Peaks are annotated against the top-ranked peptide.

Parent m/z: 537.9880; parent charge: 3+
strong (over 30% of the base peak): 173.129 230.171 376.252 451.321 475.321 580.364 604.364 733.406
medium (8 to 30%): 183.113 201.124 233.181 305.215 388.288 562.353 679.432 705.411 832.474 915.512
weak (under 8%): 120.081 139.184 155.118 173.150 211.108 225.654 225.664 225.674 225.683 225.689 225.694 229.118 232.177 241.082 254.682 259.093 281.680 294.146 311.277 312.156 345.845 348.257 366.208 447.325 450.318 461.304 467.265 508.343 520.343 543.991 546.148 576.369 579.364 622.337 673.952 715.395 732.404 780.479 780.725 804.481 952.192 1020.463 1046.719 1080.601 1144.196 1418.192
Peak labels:
y1 +K[TMTpro]: 451.321
y2 +E: 580.364
y3 +V: 679.432
y4 +T: 780.479
b1 +[TMTpro]-A: 376.252
b2 +V: 475.321
b3 +E: 604.364
b4 +E: 733.406
b5 +V: 832.474
y2-H2O: 562.353
y2-H2O 2+: 281.680
b4-H2O: 715.395
b6-H2O: 915.512
a1: 348.257
a2: 447.325
a3: 576.369
a4: 705.411
a5: 804.481
int(VT-CO): 173.129
int(VT-H2O): 183.113
int(VT): 201.124
int(VE-H2O): 211.108
int(VE): 229.118
int(EE-H2O): 241.082
int(EE): 259.093
tag ion: 305.215
Candidates, best first:
#1 [TMTpro]-AVEEVTVEK[TMTpro]	confident, 99%
Modified residues: a TMTpro tag on the N-terminus and a TMTpro tag on K9
Formula: C59[13C]14H124N12[15N]4O23
Precursor mass error: +2.8 ppm
Share of listed intensity explained: 80%
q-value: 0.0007
Protein: Tight junction protein ZO-1 (Tjp1, A0A0G2K2P5)
Organism: Rattus norvegicus
Neutral mass: 1610.942 Da

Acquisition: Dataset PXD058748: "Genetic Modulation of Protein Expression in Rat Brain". Sample source (organism): Rattus norvegicus. Conditions of this sample: material: whole brain. enzyme=trypsin. Instrument used: Orbitrap Fusion. Fragmentation used: HCD.